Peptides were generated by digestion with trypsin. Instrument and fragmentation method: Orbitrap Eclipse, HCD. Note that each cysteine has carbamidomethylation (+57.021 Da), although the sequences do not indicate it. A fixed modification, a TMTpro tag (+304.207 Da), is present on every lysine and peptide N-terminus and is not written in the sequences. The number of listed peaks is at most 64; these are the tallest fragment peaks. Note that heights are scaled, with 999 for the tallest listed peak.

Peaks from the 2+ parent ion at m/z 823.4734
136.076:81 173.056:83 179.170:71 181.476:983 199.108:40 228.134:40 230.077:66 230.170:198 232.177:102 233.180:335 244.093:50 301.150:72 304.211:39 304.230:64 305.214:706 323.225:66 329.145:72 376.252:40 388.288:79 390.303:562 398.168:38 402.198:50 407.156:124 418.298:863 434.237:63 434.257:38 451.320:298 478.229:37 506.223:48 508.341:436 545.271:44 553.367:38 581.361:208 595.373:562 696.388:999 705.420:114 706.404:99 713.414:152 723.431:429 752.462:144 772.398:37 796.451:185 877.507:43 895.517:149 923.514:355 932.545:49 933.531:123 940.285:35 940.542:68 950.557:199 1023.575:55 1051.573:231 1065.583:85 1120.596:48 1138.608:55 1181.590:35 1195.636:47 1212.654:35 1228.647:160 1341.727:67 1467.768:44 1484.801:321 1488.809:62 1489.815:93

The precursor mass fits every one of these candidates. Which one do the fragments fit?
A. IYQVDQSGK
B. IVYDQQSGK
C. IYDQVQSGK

Candidate C, IYDQVQSGK. Matches among the b and y ions: 12 for A, 10 for B and 14 for C.

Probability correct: 99%
Annotated peaks: 696.388 (b3+) | 418.298 (b1+) | 305.214 (intact tag) | 390.303 (a1+) | 595.373 (y3+) | 508.341 (y2+) | 723.431 (y4+) | 923.514 (b5+) | 451.320 (y1+) | 1051.573 (b6+) | 581.361 (b2+) | 950.557 (y6+) | 1228.647 (y8+) | 895.517 (a5+) | 407.156 (int. YDQ) | 933.531 (y6-NH3+) | 705.420 (y4-H2O+) | 706.404 (y4-NH3+) | 1065.583 (y7+) | 136.076 (imm Y) | 1138.608 (b7+) | 1023.575 (a6+) | 244.093 (int. DQ) | 932.545 (y6-H2O+) | 506.223 (int. YDQV) | 1120.596 (b7-H2O+) | 1195.636 (b8+) | 228.134 (int. QV) | 553.367 (a2+)